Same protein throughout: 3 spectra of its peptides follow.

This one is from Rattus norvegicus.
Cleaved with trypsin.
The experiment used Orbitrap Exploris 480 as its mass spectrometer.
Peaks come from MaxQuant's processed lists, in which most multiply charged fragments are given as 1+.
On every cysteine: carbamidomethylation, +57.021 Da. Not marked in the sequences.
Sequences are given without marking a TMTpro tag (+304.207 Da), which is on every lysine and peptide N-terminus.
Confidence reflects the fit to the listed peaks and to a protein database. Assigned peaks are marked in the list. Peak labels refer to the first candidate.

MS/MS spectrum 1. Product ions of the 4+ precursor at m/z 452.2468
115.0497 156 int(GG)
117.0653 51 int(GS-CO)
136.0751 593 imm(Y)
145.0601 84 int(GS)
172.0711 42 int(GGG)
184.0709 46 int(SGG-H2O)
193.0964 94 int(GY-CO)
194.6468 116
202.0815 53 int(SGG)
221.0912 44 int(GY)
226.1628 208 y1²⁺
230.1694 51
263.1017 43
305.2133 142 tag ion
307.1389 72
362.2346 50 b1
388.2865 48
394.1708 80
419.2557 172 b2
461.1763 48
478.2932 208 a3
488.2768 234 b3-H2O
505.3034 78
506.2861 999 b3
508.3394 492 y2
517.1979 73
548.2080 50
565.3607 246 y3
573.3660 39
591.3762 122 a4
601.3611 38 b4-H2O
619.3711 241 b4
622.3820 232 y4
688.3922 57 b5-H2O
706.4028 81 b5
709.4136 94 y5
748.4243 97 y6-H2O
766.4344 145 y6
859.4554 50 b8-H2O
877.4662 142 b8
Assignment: GGSISGGGYGSGGGK
Est. probability: 99%
Competing matches: none close

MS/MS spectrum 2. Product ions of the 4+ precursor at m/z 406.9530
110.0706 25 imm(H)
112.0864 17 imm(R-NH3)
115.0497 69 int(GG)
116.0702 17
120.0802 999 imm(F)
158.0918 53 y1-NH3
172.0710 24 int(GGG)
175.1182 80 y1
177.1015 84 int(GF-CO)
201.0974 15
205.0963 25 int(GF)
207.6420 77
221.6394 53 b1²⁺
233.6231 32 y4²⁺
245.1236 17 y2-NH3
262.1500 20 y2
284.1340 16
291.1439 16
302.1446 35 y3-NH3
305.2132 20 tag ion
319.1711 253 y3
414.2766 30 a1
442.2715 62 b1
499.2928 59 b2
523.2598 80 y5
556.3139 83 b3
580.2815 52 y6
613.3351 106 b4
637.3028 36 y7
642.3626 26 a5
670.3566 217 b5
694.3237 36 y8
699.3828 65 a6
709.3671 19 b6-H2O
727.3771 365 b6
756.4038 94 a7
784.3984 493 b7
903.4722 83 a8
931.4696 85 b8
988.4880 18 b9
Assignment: HGGGGGGFGGGGFGSR
Est. probability: 99%
Competing matches: none close

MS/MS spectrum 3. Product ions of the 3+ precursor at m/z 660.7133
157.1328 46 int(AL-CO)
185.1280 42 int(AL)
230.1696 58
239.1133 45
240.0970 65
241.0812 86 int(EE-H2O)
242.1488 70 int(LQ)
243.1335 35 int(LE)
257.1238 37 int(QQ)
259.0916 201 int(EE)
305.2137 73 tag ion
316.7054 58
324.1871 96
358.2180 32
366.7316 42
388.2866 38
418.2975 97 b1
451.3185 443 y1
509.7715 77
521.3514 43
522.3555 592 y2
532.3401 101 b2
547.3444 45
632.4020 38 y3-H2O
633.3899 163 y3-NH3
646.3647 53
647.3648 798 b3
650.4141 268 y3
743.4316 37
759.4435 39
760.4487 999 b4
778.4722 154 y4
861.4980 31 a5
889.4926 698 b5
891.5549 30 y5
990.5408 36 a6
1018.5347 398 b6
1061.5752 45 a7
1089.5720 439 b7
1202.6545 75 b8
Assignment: LNDLEEALQQAK
Est. probability: 99%
Competing matches: none close

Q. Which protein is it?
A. Keratin, type II cytoskeletal 2 epidermal (KRT2, P35908, Homo sapiens).

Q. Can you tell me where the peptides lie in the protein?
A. HGGGGGGFGGGGFGSR (46-61), LNDLEEALQQAK (442-453), GGSISGGGYGSGGGK (581-595).

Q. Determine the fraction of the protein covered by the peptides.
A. Residues covered: 43; residues in the protein: 639; coverage: 7%.